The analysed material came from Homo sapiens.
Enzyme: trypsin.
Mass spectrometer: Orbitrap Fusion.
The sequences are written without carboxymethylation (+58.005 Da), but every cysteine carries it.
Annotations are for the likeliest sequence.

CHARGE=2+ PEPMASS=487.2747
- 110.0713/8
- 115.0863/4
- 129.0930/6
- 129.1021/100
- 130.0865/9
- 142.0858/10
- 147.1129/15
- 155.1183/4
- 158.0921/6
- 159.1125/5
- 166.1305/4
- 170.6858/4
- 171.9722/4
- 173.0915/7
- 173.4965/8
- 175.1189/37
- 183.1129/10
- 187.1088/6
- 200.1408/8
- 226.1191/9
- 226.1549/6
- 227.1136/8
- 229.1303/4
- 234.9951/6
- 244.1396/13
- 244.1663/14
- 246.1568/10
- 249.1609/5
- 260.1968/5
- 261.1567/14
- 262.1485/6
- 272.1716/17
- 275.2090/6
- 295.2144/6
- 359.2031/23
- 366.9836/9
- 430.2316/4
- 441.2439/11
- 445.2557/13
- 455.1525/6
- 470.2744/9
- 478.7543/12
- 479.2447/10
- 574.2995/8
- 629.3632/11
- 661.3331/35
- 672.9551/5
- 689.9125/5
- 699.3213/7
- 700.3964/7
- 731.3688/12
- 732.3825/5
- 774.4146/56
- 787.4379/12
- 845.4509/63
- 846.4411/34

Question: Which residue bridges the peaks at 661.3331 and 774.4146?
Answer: gap=113.0815; residue=leucine or isoleucine (L/I); residue mass=113.0841

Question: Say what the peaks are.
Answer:
175.1189 y1
246.1568 y2
445.2557 y4
574.2995 y5
661.3331 y6
774.4146 y7
845.4509 y8
200.1408 b2
158.0921 y1-17
229.1303 y2-17
183.1129 b2-17
295.2144 b3-18

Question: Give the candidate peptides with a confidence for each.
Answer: KALSEAQAR (prob. 99%)

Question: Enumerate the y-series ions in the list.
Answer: y1, y2, y4, y5, y6, y7 and y8.

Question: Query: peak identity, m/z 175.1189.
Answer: It is y1 at m/z 175.1189: the last residue (R), charge 1+.

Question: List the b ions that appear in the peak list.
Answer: b2.

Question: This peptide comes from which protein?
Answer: Serine/threonine-protein kinase N2 (PKN2, Q16513), residues 252 to 260.